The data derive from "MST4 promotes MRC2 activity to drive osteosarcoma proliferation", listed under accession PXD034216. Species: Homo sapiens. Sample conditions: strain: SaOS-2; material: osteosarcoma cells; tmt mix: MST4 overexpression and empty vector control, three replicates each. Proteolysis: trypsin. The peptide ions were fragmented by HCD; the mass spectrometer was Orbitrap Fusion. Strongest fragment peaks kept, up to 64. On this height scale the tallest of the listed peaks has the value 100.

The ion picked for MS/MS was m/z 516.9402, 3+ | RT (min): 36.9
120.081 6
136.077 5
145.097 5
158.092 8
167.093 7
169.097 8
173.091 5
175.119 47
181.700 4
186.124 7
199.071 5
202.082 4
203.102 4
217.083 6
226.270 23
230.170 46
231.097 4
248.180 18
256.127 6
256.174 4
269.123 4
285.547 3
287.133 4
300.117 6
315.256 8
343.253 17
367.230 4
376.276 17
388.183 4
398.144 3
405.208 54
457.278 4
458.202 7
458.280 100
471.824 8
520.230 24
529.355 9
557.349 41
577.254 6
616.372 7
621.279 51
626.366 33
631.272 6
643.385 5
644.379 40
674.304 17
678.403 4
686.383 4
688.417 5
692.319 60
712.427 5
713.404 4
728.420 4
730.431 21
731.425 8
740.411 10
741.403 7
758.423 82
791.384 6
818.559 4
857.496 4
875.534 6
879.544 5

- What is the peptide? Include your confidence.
  (tmt)-LDVSNVATDTER (confidence 0.99)

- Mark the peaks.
  175.119 y1, 405.208 y3, 520.230 y4, 621.279 y5, 692.319 y6, 791.384 y7, 343.253 b1, 458.280 b2, 557.349 b3, 644.379 b4, 758.423 b5, 857.496 b6, 158.092 y1-NH3, 287.133 y2-NH3, 388.183 y3-NH3, 674.304 y6-H2O, 626.366 b4-H2O, 740.411 b5-H2O, 741.403 b5-NH3, 315.256 a1, 529.355 a3, 730.431 a5, 145.097 AT-CO internal, 173.091 AT internal, 199.071 TD-H2O internal, 202.082 SN internal, 203.102 TE-CO internal, 217.083 TD internal, 231.097 TE internal, 230.170 intact tag

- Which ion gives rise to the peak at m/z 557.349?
  The identity of the m/z 557.349 peak is b3: the first 3 residues (LDV), charge 1+.